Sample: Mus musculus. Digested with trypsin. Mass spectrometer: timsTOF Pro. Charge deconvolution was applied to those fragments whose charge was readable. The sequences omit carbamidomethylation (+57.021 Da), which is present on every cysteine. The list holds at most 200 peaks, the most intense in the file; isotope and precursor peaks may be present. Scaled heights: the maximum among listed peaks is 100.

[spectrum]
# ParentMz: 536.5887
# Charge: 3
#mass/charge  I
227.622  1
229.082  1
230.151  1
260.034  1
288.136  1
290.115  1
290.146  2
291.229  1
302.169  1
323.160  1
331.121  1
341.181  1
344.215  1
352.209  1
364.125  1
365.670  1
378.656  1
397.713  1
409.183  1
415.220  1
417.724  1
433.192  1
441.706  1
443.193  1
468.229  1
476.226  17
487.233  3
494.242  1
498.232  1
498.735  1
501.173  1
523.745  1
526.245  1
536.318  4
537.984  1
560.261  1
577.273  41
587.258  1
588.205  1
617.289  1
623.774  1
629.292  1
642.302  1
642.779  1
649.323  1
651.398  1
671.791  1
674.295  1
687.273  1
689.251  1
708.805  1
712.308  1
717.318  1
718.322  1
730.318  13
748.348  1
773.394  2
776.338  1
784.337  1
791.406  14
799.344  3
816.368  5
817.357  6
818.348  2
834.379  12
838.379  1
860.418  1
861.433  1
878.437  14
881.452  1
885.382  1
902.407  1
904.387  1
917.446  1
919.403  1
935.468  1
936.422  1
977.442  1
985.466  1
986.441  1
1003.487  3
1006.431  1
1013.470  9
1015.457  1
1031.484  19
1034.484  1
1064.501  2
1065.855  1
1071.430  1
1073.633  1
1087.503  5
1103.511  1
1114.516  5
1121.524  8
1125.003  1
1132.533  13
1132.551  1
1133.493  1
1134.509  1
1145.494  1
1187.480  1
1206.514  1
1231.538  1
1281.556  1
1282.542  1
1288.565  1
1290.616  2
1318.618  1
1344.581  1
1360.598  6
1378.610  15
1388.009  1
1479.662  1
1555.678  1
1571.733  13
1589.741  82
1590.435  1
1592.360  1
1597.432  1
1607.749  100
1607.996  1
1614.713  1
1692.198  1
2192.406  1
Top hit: KTPCGEGSK(hib)TWDR - strong, 90%
Modifications: hydroxyisobutyrylation on K9
Monoisotopic mass: 1606.7410 Da
Error: +2.1 ppm
Explained intensity: 67%
Backbone bonds with an ion: 12 of 12
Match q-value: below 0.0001
Taxon: Mus musculus
Neutral mass: 1606.744 Da
Order not fixed by the main ion series: none
Fragment matches:
- 290.146: y2
- 476.226: y3
- 577.273: y4
- 791.406: y5
- 878.437: y6
- 935.468: y7
- 468.229: y7++
- 1064.501: y8
- 1121.524: y9
- 1281.556: y10
- 1378.610: y11
- 1479.662: y12
- 230.151: b2
- 487.233: b4
- 730.318: b7
- 817.357: b8
- 409.183: b8++
- 1031.484: b9
- 1132.533: b10
- 1318.618: b11
- 717.318: b12++
- 773.394: y5-H2O
- 860.418: y6-H2O
- 917.446: y7-H2O
- 523.745: y8-H2O++
- 1103.511: y9-H2O
- 1360.598: y11-H2O
- 526.245: b5-H2O
- 712.308: b7-H2O
- 799.344: b8-H2O
- 1013.470: b9-H2O
- 1114.516: b10-H2O
- 708.805: b12-NH3++
- 1003.487: a9
- 1290.616: a11
- 1607.749: precursor
- 288.136: internal TW
- 302.169: internal SK(hib)
- 501.173: internal PCGEG
- 588.205: internal PCGEGS